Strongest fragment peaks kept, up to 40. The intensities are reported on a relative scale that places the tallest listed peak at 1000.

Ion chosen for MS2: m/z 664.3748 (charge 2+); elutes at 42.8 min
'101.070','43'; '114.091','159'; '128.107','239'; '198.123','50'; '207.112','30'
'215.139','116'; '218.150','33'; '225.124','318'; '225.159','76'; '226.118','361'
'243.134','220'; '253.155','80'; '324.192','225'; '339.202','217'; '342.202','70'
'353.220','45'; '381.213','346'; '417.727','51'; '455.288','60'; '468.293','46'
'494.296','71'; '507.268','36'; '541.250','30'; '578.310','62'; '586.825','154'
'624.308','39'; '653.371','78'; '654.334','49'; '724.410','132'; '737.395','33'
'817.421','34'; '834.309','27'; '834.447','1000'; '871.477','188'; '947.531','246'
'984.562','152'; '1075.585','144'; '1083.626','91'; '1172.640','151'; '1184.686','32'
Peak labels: 624.308 y5 | 737.395 y6 | 834.447 y7 | 417.727 y7++ | 947.531 y8 | 1075.585 y9 | 1172.640 y10 | 586.825 y10++ | 253.155 b2 | 381.213 b3 | 494.296 b4 | 817.421 y7-NH3 | 578.310 y10-NH3++ | 128.107 a1 | 225.159 a2 | 353.220 a3 | 198.123 internal PQ-CO | 215.139 internal IT | 226.118 internal PQ | 339.202 internal PQL | 101.070 imm(Q)
Peptide candidates:
#1 (ac)-LPQLPITNFSR (99%)
Mods: acetylation on the N-terminus
Theoretical neutral mass: 1326.7296 Da
Precursor error: +4.1 ppm
Intensity explained: 64%
Cleavages seen: 6 of 10
Protein match: Filamin-A (FLNA, P21333)
Protein's organism: Homo sapiens
Stretches of unproven order: T7-R11

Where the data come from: Taxonomy: Homo sapiens. Enzyme used for proteolysis: trypsin. Peptides were fragmented with HCD.